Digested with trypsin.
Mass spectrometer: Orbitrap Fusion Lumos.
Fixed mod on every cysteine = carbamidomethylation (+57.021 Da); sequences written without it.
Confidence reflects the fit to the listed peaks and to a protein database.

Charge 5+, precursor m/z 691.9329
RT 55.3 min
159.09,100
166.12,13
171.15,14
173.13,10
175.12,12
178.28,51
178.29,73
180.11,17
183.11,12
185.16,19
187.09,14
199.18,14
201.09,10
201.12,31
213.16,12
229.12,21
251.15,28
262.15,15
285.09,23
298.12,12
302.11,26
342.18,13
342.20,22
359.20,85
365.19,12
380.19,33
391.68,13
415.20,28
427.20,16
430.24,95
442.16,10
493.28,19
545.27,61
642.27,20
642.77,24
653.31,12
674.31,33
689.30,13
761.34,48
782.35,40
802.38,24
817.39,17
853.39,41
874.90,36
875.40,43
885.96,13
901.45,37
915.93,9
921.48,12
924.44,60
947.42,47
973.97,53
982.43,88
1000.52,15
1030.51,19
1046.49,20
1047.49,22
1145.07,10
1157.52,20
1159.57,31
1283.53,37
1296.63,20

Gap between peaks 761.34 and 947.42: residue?
Between the peaks lies a gap of 186.08, matching tryptophan (W), for which the residue mass is 186.08.

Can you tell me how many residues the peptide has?
29 residues in total.

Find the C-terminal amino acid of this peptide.
R, that is, arginine.

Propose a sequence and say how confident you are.
LEHLCEAEWDLLVVDEAHHLVWSEDAPSR
Posterior probability: 0.99

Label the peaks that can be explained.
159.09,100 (imm W)
166.12,13 (?)
171.15,14 (?)
173.13,10 (?)
175.12,12 (y1)
178.28,51 (?)
178.29,73 (?)
180.11,17 (y3(2+))
183.11,12 (?)
185.16,19 (internal-LV-CO)
187.09,14 (?)
199.18,14 (?)
201.09,10 (internal-EA)
201.12,31 (internal-DL-CO)
213.16,12 (internal-LV)
229.12,21 (internal-DL)
251.15,28 (internal-HL)
262.15,15 (y2)
285.09,23 (?)
298.12,12 (?)
302.11,26 (internal-WD)
342.18,13 (y3-NH3)
342.20,22 (internal-DLL)
359.20,85 (y3)
365.19,12 (?)
380.19,33 (b3)
391.68,13 (b6(2+))
415.20,28 (internal-WDL)
427.20,16 (b7(2+))
430.24,95 (y4)
442.16,10 (?)
493.28,19 (b4)
545.27,61 (y5)
642.27,20 (b10(2+))
642.77,24 (b10(2+) isotope)
653.31,12 (b5)
674.31,33 (y6)
689.30,13 (?)
761.34,48 (y7)
782.35,40 (b6)
802.38,24 (?)
817.39,17 (y14(2+))
853.39,41 (b7)
874.90,36 (y15(2+))
875.40,43 (y15(2+) isotope)
885.96,13 (?)
901.45,37 (?)
915.93,9 (?)
921.48,12 (?)
924.44,60 (y16(2+))
947.42,47 (y8)
973.97,53 (y17(2+))
982.43,88 (b8)
1000.52,15 (?)
1030.51,19 (y18(2+))
1046.49,20 (y9)
1047.49,22 (y9 isotope)
1145.07,10 (?)
1157.52,20 (?)
1159.57,31 (y10)
1283.53,37 (b10)
1296.63,20 (y11)